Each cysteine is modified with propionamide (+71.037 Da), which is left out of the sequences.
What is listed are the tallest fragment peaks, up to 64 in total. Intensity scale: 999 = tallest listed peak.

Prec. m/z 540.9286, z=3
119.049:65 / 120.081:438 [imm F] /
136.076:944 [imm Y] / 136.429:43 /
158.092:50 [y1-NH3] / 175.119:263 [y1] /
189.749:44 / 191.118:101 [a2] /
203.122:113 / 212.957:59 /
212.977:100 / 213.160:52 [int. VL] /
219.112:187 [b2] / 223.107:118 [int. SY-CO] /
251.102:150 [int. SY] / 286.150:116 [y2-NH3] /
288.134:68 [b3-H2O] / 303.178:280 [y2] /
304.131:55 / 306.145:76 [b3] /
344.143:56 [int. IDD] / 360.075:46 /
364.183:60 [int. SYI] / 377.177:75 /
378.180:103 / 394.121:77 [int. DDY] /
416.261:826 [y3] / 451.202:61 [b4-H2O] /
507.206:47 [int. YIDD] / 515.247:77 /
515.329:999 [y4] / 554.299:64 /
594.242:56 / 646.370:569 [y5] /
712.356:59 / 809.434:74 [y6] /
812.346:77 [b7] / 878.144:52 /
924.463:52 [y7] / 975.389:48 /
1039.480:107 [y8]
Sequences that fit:
* FASYIDDYMVLQR (confident, 99%)
Modifications: none; Formula: C74H109N17O22S; Mass error: -0.9 ppm; Share of listed intensity explained: 85%; Backbone bonds with an ion: 10 of 12; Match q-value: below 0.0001; Protein: Sialate O-acetylesterase (SIAE, F1N0F2); Protein positions: 167-179

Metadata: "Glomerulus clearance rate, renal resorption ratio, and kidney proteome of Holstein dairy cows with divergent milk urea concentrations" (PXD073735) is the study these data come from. The sample originates from Bos taurus. Recorded for this sample: strain: German Holstein; material: kidney cortex and medulla; medium: total mixed ration, 15% crude protein. Enzymatic digestion was performed using trypsin. What were the spectra measured on? Q Exactive HF.